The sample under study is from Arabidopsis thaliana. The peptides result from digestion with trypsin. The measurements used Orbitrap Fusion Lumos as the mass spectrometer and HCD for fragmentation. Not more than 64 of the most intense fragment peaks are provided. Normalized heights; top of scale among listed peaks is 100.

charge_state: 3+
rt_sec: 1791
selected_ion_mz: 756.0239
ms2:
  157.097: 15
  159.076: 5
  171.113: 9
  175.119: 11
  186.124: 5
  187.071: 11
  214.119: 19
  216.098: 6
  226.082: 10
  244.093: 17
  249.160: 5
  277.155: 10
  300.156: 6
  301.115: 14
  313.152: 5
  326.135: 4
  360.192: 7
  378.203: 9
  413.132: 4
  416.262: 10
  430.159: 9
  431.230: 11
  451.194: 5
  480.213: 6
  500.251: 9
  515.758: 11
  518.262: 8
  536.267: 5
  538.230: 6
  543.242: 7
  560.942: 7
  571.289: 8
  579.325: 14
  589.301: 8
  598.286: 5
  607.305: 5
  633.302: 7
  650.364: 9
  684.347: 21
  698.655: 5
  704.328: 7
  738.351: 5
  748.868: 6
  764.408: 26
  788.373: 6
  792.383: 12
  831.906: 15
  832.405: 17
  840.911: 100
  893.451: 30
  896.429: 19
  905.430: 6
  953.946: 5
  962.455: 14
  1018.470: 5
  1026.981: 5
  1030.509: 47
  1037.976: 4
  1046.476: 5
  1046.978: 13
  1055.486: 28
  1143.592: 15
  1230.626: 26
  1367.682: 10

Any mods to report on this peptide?
Yes. Reportable: carbamylation on the N-terminus.

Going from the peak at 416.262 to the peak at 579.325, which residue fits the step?
That is a gap of 163.063, so it matches tyrosine (Y) (residue mass 163.063).

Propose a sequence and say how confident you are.
(+43.01)-IGENEPSEHSIHENAYGLAR (fairly confident)

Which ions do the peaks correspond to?
y1 = 175.119, y4 = 416.262, y5 = 579.325, y6 = 650.364, y7 = 764.408, y8 = 893.451, y9 = 1030.509, y9 2+ = 515.758, y10 = 1143.592, y11 = 1230.626, y12 = 1367.682, y12 2+ = 684.347, y13 2+ = 748.868, y14 2+ = 792.383, y15 2+ = 840.911, y16 2+ = 905.430, y17 2+ = 962.455, y18 2+ = 1026.981, y19 2+ = 1055.486, b1 = 157.097, b2 = 214.119, b19 2+ = 1046.476, y11-NH3 2+ = 607.305, y15-H2O 2+ = 831.906, y16-H2O 2+ = 896.429, y17-NH3 2+ = 953.946, y18-NH3 2+ = 1018.470, y19-NH3 2+ = 1046.978, a2 = 186.124, int. GE-CO = 159.076, int. GL = 171.113, int. GE = 187.071, int. EN-CO = 216.098, int. EN-H2O = 226.082, int. EN = 244.093, int. GEN = 301.115, int. GENE = 430.159, int. PSEH = 451.194, int. PSEHS = 538.230, y15-H2O 2+ 13C = 832.405

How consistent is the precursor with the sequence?
With a calculated m/z of 756.0210, the error comes to +3.9 ppm.